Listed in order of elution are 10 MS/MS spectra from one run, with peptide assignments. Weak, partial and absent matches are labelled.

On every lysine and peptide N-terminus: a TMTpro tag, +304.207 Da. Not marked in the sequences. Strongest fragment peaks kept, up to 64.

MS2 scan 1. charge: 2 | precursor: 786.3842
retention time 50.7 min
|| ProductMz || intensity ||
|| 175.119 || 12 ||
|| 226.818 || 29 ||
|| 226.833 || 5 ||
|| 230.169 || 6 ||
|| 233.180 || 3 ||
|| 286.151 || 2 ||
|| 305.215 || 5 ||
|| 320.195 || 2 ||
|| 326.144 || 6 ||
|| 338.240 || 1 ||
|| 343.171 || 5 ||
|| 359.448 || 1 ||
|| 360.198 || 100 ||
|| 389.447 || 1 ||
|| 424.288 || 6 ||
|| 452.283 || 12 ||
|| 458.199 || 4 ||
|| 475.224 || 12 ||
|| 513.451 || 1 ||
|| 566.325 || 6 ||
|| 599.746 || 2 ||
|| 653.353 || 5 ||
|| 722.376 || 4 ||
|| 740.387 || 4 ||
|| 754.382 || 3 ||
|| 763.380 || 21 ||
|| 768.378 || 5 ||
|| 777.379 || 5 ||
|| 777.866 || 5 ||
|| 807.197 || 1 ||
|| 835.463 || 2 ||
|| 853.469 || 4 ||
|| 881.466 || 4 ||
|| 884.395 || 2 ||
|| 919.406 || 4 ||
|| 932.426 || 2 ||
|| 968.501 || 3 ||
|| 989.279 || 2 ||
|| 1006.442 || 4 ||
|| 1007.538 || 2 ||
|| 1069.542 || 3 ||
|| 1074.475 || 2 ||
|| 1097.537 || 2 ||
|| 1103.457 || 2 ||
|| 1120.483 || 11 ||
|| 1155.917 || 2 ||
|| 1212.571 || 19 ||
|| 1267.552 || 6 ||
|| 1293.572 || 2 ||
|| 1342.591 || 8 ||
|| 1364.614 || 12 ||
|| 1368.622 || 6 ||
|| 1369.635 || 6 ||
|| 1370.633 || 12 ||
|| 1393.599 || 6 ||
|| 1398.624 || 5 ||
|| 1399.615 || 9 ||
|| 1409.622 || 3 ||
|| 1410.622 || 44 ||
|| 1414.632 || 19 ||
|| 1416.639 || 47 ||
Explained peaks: y1+ +R at 175.119; y3+ +GQ at 360.198; y4+ +D at 475.224; y8+ at 919.406; y9+ +S at 1006.442; y10+ +N at 1120.483; b1+ +F at 452.283; b2+ +N at 566.325; b3+ +S at 653.353; b4+ +S at 740.387; b5+ +L at 853.469; b6+ +S[+27.9949] at 968.501; b7+ +E at 1097.537; b8+ +D at 1212.571; y2-NH3+ at 286.151; y3-NH3+ at 343.171; y4-NH3+ at 458.199; y10-NH3+ at 1103.457; b4-H2O+ at 722.376; b5-H2O+ at 835.463; a1+ at 424.288; a7+ at 1069.542; precursor-H2O++ at 777.379; precursor-NH3++ at 777.866; cleaved tag at 305.215
Putative IDs: {"FNSSLS[+27.9949]EDGQR": "90%"}
Share of listed intensity explained: 45%
Order taken from the database: G9-Q10

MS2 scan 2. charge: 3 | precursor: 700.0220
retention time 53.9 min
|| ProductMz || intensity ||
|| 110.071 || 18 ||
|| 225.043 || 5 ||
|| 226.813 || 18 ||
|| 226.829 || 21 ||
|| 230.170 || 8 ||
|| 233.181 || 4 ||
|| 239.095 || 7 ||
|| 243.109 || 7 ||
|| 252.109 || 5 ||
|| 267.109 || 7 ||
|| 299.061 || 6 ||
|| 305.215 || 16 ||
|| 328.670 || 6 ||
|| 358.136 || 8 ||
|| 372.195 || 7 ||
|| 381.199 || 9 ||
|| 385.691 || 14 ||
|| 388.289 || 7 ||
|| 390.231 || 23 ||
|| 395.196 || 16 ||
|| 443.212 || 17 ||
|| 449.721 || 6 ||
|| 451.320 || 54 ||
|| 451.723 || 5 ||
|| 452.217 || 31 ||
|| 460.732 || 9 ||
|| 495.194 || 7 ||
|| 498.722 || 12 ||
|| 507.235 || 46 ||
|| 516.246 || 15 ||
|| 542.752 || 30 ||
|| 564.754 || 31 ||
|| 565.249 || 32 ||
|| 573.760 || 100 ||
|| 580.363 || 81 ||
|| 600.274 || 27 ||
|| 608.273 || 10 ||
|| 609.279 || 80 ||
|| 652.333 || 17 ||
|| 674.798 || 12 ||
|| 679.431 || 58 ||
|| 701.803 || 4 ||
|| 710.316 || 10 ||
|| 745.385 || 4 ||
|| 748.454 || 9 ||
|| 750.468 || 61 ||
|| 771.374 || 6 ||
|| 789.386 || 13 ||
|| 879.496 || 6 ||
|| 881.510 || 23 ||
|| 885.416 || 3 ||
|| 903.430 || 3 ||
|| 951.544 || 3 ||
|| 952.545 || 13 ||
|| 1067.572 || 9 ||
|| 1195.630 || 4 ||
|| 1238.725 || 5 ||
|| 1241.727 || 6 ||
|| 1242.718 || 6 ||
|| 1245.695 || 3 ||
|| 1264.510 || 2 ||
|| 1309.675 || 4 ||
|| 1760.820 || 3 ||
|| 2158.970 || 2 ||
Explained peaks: y1+ +K at 451.320; y2+ +E at 580.363; y3+ +V at 679.431; y4+ +A at 750.468; y5+ +M at 881.510; y6+ +A at 952.545; y7+ +D at 1067.572; y8+ +Q at 1195.630; y9+ +N at 1309.675; b3+ +W[+31.9898]EH at 789.386; b3++ at 395.196; b4+ +N at 903.430; b4++ at 452.217; b5++ +Q at 516.246; b6++ +D at 573.760; b7++ +A at 609.279; b8++ +M at 674.798; b9++ +A at 710.316; b3-H2O+ at 771.374; b4-H2O+ at 885.416; b4-H2O++ at 443.212; b6-H2O++ at 564.754; b6-NH3++ at 565.249; b7-H2O++ at 600.274; b9-NH3++ at 701.803; internal-NQ at 243.109; internal-HN at 252.109; internal-EH at 267.109; internal-NQD at 358.136; internal-HNQD at 495.194; imm(H) at 110.071; cleaved tag at 305.215
Putative IDs: {"W[+31.9898]EHNQDAMAVEK": "90%"}
Share of listed intensity explained: 71%
Order taken from the database: W1-H3

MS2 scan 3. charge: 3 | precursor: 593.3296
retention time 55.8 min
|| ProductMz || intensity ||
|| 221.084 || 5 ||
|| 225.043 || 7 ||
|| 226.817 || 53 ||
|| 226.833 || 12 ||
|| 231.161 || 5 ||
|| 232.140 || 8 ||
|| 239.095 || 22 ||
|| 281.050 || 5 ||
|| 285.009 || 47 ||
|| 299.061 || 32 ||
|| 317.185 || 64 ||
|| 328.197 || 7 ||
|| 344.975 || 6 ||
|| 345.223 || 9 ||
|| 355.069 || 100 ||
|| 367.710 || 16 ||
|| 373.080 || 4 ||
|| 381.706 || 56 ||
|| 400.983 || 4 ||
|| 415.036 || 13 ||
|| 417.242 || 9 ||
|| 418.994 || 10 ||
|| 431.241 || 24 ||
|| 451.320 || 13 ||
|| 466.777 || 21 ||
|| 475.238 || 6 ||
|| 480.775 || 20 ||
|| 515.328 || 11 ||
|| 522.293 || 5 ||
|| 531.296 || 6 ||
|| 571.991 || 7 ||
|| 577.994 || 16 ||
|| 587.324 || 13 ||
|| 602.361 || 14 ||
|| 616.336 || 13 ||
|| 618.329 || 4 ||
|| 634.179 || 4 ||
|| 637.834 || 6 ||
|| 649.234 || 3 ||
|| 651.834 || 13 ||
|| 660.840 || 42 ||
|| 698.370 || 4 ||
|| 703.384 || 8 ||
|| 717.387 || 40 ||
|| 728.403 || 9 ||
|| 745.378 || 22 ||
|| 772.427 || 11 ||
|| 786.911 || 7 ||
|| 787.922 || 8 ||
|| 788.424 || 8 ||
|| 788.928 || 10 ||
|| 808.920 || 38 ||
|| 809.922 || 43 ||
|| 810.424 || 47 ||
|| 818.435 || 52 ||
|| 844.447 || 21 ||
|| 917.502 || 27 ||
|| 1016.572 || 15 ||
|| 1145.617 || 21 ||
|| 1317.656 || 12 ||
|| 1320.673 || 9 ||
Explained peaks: y2+ +GR at 232.140; y3+ +L at 345.223; y5+ +GI at 515.328; y6+ +S at 602.361; y7+ +S[+27.9949] at 717.387; y8+ +T at 818.435; y9+ +V at 917.502; y10+ +V at 1016.572; y11+ +E at 1145.617; y13+ +GD at 1317.656; b1++ +R at 231.161; b3++ +GD at 317.185; b4++ +E at 381.706; b5++ +V at 431.241; b6++ +V at 480.775; b7++ +T at 531.296; b10+ +S[+27.9949]SG at 1320.673; b10++ at 660.840; y3-NH3+ at 328.197; b3-NH3+ at 616.336; b4-NH3+ at 745.378; b5-NH3+ at 844.447; b7-H2O++ at 522.293; b10-H2O++ at 651.834; precursor-H2O+++ at 587.324
Putative IDs: {"RGDEVVTS[+27.9949]SGILGR": "90%"}
Share of listed intensity explained: 46%
Species: Bdellovibrio bacteriovorus
Order taken from the database: G2-D3, G13-R14

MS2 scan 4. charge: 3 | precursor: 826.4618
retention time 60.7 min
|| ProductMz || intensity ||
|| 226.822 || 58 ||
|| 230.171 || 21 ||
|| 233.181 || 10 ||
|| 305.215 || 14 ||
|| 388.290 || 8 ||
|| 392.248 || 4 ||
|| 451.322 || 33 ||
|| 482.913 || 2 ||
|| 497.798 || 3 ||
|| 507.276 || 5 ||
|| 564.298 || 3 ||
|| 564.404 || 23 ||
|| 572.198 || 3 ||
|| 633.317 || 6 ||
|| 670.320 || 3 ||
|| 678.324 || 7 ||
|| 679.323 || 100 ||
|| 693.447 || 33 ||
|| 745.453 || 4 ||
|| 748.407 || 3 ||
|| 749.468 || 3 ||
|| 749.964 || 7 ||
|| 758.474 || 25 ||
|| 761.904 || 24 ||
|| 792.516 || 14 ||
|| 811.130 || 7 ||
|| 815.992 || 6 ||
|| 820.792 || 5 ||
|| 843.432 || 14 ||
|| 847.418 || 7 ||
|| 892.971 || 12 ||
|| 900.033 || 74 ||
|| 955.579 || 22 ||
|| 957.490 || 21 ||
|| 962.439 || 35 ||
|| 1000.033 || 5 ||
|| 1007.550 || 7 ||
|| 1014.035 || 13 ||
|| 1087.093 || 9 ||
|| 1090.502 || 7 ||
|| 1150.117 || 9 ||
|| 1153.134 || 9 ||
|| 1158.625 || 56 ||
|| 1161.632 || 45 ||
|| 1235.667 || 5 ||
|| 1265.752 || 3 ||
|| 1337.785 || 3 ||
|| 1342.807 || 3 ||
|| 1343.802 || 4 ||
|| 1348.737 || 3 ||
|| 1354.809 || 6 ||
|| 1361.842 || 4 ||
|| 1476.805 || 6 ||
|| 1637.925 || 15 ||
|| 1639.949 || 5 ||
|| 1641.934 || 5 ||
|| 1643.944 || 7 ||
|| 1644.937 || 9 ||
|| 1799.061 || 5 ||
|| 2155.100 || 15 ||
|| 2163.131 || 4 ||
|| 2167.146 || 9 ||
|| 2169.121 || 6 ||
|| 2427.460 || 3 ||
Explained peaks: y1+ +K at 451.322; y2+ +L at 564.404; y3+ +E at 693.447; y4+ +V at 792.516; y5+ +Y at 955.579; y7++ +QK at 758.474; y8++ +D at 815.992; y10+ +PA at 1799.061; y10++ at 900.033; b1+ +S at 392.248; b2+ +S[+27.9949] at 507.276; b3+ +G at 564.298; b4+ +D at 679.323; b6+ +PA at 847.418; b7+ +D at 962.439; b8+ +Q at 1090.502; b9++ +K at 761.904; b10++ +Y at 843.432; b11++ +V at 892.971; b12++ +E at 957.490; b13++ +L at 1014.035; y7-H2O++ at 749.468; y7-NH3++ at 749.964; precursor-NH3+++ at 820.792; internal-PADQKY at 1007.550; cleaved tag at 305.215
Putative IDs: {"SS[+27.9949]GDPADQKYVELK": "80%", "S[+27.9949]SGDPADQKYVELK": "5%"}
Positional isomers that this scan does not fully resolve.

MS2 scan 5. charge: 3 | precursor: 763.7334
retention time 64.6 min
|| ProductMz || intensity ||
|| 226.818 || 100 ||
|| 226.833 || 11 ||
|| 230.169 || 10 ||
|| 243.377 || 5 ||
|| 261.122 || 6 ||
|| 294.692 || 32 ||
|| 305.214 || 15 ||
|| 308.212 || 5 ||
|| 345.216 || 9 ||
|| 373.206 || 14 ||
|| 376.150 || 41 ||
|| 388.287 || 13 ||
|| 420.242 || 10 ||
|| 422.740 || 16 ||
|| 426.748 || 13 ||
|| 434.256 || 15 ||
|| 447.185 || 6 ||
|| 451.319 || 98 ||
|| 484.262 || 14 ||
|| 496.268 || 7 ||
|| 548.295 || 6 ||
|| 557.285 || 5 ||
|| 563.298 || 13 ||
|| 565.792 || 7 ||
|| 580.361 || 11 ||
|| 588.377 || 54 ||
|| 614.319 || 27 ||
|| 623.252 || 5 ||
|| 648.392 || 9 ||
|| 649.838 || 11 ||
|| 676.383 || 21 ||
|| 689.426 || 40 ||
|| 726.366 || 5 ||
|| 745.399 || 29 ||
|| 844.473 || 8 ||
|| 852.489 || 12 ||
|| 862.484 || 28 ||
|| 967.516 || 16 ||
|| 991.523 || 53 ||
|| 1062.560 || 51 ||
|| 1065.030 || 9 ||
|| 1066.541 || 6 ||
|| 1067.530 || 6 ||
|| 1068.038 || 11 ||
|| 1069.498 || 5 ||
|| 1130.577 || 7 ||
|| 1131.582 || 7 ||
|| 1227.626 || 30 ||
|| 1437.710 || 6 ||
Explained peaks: y1+ +K at 451.319; y2+ +H at 588.377; y2++ at 294.692; y3+ +T at 689.426; y3++ at 345.216; y4+ +Y at 852.489; y4++ at 426.748; y5+ +D at 967.516; y5++ at 484.262; y6+ +Y at 1130.577; y6++ at 565.792; y7+ +P at 1227.626; y7++ at 614.319; y8++ +A at 649.838; b1+ +E at 434.256; b2+ +T[+27.9949] at 563.298; b3+ +I at 676.383; b5+ +SV at 862.484; b6+ +E at 991.523; b7+ +A at 1062.560; b10+ +PYD at 1437.710; y6-NH3++ at 557.285; b4-H2O+ at 745.399; b5-H2O+ at 844.473; a3+ at 648.392; internal-PY at 261.122; internal-PYD at 376.150; internal-APYD at 447.185; cleaved tag at 305.214; y6+ isotope at 1131.582
Putative IDs: {"ET[+27.9949]ISVEAPYDYTHK": "90%"}
Share of listed intensity explained: 73%
Species: Bdellovibrio bacteriovorus
Order taken from the database: S4-V5

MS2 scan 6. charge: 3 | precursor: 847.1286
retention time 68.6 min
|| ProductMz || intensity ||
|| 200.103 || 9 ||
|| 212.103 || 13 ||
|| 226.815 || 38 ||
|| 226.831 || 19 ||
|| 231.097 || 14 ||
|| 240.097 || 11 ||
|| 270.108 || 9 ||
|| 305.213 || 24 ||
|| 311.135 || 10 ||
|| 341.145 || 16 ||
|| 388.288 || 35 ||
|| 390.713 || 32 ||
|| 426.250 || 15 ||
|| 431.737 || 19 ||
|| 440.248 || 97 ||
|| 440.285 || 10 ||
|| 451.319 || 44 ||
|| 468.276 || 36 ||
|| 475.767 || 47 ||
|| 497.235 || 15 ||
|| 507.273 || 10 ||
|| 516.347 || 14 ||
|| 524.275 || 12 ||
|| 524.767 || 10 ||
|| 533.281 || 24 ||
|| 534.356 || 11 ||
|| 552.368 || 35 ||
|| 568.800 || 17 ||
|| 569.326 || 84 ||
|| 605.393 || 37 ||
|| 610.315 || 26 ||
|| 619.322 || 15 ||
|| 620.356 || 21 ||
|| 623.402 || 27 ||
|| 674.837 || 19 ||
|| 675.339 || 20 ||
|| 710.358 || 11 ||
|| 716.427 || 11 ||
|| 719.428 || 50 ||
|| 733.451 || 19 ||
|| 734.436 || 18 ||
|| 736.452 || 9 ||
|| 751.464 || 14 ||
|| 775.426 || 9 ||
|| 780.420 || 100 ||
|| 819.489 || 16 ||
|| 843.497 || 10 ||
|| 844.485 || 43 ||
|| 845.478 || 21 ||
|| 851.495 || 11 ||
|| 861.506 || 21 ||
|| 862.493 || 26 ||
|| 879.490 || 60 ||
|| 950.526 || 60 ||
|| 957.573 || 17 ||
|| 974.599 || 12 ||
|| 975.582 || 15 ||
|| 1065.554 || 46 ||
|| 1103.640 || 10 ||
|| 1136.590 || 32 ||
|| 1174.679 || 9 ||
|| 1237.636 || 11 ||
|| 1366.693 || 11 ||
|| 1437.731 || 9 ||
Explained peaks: nothing assigned
Putative IDs: none found

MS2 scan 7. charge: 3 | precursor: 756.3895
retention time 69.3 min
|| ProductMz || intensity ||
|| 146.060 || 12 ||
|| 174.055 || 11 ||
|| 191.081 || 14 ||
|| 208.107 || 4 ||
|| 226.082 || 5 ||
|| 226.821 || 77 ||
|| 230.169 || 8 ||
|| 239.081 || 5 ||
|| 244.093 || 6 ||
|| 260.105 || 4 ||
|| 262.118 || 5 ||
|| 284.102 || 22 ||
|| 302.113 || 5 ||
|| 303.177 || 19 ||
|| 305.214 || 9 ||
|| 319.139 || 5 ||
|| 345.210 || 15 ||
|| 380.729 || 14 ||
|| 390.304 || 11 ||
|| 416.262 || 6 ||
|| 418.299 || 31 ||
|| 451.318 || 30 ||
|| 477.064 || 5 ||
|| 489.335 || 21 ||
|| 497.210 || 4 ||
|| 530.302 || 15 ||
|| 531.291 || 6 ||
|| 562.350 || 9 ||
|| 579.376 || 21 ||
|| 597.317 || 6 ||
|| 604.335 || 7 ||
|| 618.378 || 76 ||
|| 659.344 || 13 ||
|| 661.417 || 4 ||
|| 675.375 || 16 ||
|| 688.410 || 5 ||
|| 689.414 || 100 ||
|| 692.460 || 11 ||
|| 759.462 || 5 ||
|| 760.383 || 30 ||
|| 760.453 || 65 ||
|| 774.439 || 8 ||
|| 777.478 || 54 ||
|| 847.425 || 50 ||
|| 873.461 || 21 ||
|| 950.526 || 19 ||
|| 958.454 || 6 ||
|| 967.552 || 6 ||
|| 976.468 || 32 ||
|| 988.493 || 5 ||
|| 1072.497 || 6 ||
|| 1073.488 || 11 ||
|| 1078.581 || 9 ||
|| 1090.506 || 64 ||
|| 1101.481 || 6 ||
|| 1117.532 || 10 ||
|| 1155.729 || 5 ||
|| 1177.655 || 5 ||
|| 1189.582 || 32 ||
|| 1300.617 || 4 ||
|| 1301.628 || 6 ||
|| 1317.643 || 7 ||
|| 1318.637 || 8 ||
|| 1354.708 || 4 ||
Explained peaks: y3+ +GAR at 303.177; y4+ +I at 416.262; y5+ +N at 530.302; y6+ +E at 659.344; y8+ +ST at 847.425; y9+ +E at 976.468; y10+ +N at 1090.506; y11+ +V at 1189.582; y12+ +Q at 1317.643; b1+ +I at 418.299; b2+ +A at 489.335; b3+ +E at 618.378; b4+ +A at 689.414; b5+ +A at 760.453; b6+ +W[+3.9949] at 950.526; b7+ +Q at 1078.581; b8+ +V at 1177.655; y9-H2O+ at 958.454; y10-H2O+ at 1072.497; y10-NH3+ at 1073.488; y12-NH3+ at 1300.617; a1+ at 390.304; a4+ at 661.417; internal-NE-H2O at 226.082; internal-NE at 244.093; internal-AW[+3.9949] at 262.118; internal-W[+3.9949]Q at 319.139; cleaved tag at 305.214; y12-NH3+ isotope at 1301.628; y12+ isotope at 1318.637
Putative IDs: {"IAEAAW[+3.9949]QVNESTENIGAR": "90%"}
Share of listed intensity explained: 58%
Order taken from the database: S11-T12, G16-R18

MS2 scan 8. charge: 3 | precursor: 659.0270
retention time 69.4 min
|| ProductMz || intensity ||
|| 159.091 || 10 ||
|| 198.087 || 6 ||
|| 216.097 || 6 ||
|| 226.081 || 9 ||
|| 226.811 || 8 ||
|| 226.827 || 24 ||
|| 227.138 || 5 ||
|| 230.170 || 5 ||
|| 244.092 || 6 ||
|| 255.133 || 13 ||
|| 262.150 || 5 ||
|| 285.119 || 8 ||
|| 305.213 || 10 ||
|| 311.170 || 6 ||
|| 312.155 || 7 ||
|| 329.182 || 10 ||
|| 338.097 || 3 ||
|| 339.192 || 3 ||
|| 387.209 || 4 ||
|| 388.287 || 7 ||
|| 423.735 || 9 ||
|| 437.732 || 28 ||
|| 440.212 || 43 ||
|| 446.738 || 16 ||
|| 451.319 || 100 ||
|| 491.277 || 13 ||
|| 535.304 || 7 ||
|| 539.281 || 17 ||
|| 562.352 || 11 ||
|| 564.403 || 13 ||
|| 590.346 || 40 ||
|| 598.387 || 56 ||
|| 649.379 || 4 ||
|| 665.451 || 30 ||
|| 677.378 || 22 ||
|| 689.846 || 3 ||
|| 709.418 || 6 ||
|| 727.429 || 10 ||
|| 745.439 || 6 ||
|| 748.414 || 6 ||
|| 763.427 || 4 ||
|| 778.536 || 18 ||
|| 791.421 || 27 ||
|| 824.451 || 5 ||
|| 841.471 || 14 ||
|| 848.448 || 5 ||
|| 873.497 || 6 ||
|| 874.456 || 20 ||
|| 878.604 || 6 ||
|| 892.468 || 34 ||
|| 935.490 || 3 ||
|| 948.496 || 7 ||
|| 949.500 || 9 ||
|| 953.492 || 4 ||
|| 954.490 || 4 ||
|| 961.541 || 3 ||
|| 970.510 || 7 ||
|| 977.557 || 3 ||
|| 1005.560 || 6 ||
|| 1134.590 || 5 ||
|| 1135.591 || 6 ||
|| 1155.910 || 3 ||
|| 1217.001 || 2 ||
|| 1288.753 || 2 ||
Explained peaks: y1+ +K at 451.319; y2+ +F at 598.387; y3+ +E at 727.429; y4+ +N at 841.471; y5+ +E at 970.510; b2+ +T[+27.9949]G at 491.277; b3+ +V at 590.346; b4+ +S at 677.378; b5+ +N at 791.421; b6+ +T at 892.468; b7+ +L at 1005.560; b8+ +E at 1134.590; y3-H2O+ at 709.418; y4-NH3+ at 824.451; y5-NH3+ at 953.492; b6-H2O+ at 874.456; a3+ at 562.352; a4+ at 649.379; a5+ at 763.427; a7+ at 977.557; internal-NT-H2O at 198.087; internal-NT at 216.097; internal-EN-H2O at 226.081; internal-EN at 244.092; internal-NTL-H2O at 311.170; internal-NTL at 329.182; cleaved tag at 305.213; y5-NH3+ isotope at 954.490; b8+ isotope at 1135.591
Putative IDs: {"T[+27.9949]GVSNTLENEFK": "85%", "none of these": "15%"}
Share of listed intensity explained: 57%
Order taken from the database: T1-G2

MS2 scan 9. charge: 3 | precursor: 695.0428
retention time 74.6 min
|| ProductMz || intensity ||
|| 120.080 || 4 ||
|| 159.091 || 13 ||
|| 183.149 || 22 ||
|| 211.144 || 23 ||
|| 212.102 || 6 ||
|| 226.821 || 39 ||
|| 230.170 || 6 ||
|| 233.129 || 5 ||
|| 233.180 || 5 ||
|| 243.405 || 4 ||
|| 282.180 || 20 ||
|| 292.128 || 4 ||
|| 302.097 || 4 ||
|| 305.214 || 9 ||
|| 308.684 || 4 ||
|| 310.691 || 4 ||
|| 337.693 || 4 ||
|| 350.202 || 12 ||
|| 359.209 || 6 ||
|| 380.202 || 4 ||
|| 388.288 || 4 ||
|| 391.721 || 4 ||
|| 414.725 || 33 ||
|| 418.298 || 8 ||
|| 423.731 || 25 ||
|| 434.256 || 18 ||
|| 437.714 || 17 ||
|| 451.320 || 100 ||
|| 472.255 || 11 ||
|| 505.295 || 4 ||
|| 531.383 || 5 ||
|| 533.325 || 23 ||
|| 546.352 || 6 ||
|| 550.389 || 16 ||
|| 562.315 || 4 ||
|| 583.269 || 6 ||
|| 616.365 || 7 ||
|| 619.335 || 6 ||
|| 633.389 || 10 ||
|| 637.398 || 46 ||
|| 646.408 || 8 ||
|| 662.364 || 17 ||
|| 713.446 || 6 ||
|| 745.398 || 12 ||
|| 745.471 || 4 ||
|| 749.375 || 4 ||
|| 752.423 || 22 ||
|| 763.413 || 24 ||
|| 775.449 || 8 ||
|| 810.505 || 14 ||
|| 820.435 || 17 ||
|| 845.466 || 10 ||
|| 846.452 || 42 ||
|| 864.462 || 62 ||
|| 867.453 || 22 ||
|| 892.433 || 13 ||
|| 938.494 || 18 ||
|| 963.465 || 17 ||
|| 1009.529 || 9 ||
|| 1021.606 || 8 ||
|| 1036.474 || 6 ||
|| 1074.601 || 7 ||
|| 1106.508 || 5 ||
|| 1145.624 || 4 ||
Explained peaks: y1+ +K at 451.320; y2+ +W at 637.398; y3+ +D at 752.423; y4+ +D at 867.453; y5+ +A at 938.494; y6+ +A at 1009.529; b1+ +E at 434.256; b2+ +V at 533.325; b3+ +T[+27.9949] at 662.364; b4+ +T at 763.413; b5+ +T at 864.462; b7+ +PL at 1074.601; b8+ +A at 1145.624; y2-NH3++ at 310.691; b4-H2O+ at 745.398; b5-H2O+ at 846.452; internal-PL-CO at 183.149; internal-PL at 211.144; internal-PLA at 282.180; internal-ADD at 302.097; internal-PLAADD at 583.269; imm(W) at 159.091; cleaved tag at 305.214
Putative IDs: {"EVT[+27.9949]TTPLAADDWK": "65%", "EVTT[+27.9949]TPLAADDWK": "25%"}
Positional isomers that this scan does not fully resolve.

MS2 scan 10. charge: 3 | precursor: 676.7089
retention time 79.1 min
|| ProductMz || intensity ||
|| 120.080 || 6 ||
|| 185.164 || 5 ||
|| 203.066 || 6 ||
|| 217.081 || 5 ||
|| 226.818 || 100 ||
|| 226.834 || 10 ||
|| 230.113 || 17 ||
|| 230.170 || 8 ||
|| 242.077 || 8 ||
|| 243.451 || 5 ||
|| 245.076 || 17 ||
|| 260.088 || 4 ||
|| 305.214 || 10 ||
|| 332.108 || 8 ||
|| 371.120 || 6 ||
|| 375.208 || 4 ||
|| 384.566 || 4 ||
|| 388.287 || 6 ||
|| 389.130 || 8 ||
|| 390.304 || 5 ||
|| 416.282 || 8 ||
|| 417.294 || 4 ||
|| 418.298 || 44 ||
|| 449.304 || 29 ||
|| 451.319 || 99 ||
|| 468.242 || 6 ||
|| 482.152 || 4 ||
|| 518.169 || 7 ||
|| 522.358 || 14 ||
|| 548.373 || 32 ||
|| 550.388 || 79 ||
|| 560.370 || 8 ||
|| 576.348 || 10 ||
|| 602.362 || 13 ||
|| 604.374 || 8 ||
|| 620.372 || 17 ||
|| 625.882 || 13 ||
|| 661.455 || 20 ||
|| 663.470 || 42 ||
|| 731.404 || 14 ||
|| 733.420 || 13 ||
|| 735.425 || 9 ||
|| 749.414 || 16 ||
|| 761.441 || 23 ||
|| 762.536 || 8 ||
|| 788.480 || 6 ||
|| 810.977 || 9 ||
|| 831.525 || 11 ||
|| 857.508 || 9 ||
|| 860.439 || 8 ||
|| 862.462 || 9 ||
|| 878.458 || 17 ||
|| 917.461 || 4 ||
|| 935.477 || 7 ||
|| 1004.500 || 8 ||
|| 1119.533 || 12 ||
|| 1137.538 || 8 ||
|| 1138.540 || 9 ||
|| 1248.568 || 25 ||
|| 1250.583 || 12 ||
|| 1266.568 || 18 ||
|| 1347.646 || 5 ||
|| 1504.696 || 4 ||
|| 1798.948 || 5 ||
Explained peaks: y1+ +K at 451.319; y2+ +V at 550.388; y3+ +L at 663.470; y4+ +V at 762.536; b1+ +I at 418.298; b2+ +W[+15.9949] at 620.372; b3+ +E at 749.414; b4+ +E at 878.458; b5+ +G at 935.477; b7+ +SD at 1137.538; b8+ +E at 1266.568; b2-H2O+ at 602.362; b3-H2O+ at 731.404; b4-H2O+ at 860.439; b5-H2O+ at 917.461; b6-H2O+ at 1004.500; b7-H2O+ at 1119.533; b8-H2O+ at 1248.568; b9-H2O+ at 1347.646; a1+ at 390.304; internal-SD at 203.066; internal-DE-CO at 217.081; internal-GSD-H2O at 242.077; internal-DE at 245.076; internal-GSD at 260.088; internal-SDE at 332.108; internal-EGSD at 389.130; cleaved tag at 305.214; b7+ isotope at 1138.540
Putative IDs: {"IW[+15.9949]EEGSDEVLVK": "75%", "none of these": "25%"}

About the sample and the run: The protease here was trypsin. The data come from Orbitrap Fusion Lumos.